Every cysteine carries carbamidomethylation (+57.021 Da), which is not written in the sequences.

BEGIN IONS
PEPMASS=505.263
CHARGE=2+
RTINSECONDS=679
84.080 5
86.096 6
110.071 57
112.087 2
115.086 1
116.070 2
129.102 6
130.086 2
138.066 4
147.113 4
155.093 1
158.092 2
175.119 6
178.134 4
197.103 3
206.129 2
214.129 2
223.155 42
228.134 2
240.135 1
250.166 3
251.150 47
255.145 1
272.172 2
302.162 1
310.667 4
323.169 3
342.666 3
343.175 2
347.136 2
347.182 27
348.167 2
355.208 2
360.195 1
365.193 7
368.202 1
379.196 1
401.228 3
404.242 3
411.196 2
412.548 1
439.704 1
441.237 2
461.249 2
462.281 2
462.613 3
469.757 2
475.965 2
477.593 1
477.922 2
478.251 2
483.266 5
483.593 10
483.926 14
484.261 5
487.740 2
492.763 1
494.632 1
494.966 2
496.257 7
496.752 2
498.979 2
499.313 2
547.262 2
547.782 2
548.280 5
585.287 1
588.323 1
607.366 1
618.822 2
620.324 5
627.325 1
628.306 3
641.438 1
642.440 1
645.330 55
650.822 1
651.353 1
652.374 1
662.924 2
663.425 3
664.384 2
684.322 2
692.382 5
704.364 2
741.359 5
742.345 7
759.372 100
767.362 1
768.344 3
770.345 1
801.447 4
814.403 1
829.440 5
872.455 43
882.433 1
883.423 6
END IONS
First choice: HLNPSTGQR
Conf.: confident, 99%
Not ruled out: none in contention
Calculated mass: 1008.5101 Da
Matched intensity: 70%
Backbone bonds with an ion: 7 of 8
From protein: RRM domain-containing protein (TGME49_206670, S8F8N1)
Protein's organism: Toxoplasma gondii
Order not fixed by the main ion series: G7-Q8
Matched peaks: 86.096 (imm L/I), 110.071 (imm H), 112.087 (imm R-NH3), 158.092 (y1-NH3), 175.119 (y1), 223.155 (a2), 228.134 (int(LN)), 251.150 (b2), 323.169 (y6^2+), 343.175 (y3-NH3), 347.182 (b3-H2O), 348.167 (b3-NH3), 360.195 (y3), 365.193 (b3), 461.249 (y4), 496.257 (prec-H2O^2+), 496.752 (prec-NH3^2+), 548.280 (y5), 627.325 (y6-H2O), 628.306 (y6-NH3), 645.330 (y6), 741.359 (y7-H2O), 742.345 (y7-NH3), 759.372 (y7), 872.455 (y8)

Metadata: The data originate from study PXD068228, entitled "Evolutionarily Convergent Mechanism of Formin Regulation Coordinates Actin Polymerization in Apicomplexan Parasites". Species: Toxoplasma gondii ME49. The sample: strain: ME49; extract: in-gel tryptic digest. Enzyme: trypsin. Tandem mass spectra were obtained on Orbitrap Eclipse.